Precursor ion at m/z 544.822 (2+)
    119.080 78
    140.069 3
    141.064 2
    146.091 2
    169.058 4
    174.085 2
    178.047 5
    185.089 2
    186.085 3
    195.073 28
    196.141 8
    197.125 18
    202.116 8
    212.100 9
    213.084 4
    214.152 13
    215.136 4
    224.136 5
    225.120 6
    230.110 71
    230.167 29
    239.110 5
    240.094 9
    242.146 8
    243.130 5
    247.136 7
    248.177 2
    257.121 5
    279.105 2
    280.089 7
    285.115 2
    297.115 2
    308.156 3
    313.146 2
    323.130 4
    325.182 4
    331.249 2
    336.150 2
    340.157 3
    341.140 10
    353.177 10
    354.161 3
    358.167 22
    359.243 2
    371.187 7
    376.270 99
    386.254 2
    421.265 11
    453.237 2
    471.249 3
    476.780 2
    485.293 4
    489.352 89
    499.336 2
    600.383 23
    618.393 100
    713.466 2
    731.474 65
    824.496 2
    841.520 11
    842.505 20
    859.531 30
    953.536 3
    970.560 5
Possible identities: {"TQQLELK[+229.1629]": 0.50, "TQQLEIK[+229.1629]": 0.50}
The sequence fits with Ile and with Leu.
Neutral mass: 1087.629 Da
Identified fragments for the leading candidate: 618.393: y3 | 376.270: y1 | 489.352: y2 | 230.110: b2 | 731.474: y4 | 859.531: y5 | 230.167: cleaved tag | 600.383: y3-18 | 358.167: b3 | 842.505: y5-17 | 214.152: QL-28 internal | 841.520: y5-18 | 421.265: y5-18(2+) | 353.177: QLE-18 internal | 341.140: b3-17 | 212.100: b2-18 | 202.116: a2 | 242.146: QL internal | 371.187: QLE internal | 225.120: LE-18 internal | 257.121: QQ internal | 243.130: LE internal | 970.560: y6-17 | 213.084: b2-17 | 215.136: LE-28 internal | 485.293: y6-18(2+) | 340.157: b3-18 | 471.249: b4 | 359.243: y1-17 | 713.466: y4-18 | 453.237: b4-18

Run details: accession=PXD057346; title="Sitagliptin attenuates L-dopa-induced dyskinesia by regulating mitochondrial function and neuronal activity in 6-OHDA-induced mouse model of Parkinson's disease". The sample analysed here came from Mus musculus. Sample details: run type: fraction series; material: striatum; mixed conditions: vehicle + L-dopa and sitagliptin + L-dopa; fraction: fraction 01. Enzymatic digestion was performed using trypsin. The measurements used Orbitrap Exploris 240 as the mass spectrometer and HCD for fragmentation.